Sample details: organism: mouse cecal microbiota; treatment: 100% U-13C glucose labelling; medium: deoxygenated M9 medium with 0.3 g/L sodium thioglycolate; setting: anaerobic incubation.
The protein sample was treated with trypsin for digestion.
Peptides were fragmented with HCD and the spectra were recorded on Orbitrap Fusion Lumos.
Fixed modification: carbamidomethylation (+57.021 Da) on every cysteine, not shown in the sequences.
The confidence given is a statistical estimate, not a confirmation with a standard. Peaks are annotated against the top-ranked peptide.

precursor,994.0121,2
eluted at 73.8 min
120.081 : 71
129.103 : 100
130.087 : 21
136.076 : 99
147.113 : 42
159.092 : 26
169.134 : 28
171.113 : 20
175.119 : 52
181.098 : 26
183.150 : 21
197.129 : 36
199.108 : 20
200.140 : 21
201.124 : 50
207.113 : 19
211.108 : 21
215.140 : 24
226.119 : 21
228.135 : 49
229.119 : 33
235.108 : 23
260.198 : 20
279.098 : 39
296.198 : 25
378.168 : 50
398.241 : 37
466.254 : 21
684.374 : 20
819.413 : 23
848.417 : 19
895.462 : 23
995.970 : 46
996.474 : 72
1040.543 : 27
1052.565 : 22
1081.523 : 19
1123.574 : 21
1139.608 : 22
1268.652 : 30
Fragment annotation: [(120.081, "F immonium"), (129.103, "y1-H2O"), (130.087, "y1-NH3"), (136.076, "Y immonium"), (147.113, "y1"), (260.198, "y2"), (279.098, "b2"), (378.168, "b3"), (684.374, "y5"), (848.417, "b7"), (1040.543, "y9"), (1139.608, "y10"), (1268.652, "y11")]
Possible peptides: {"YDVVNKEVADAVFNYIK": "almost certain"}
Mods: none | Calculated monoisotopic mass: 1986.0098 Da | Precursor mass error: -0.1 ppm | Share of listed intensity explained: 41% | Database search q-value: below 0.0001 | Stretches of unproven order: Y1-D2, V4-K6, A9-V12, F13-Y15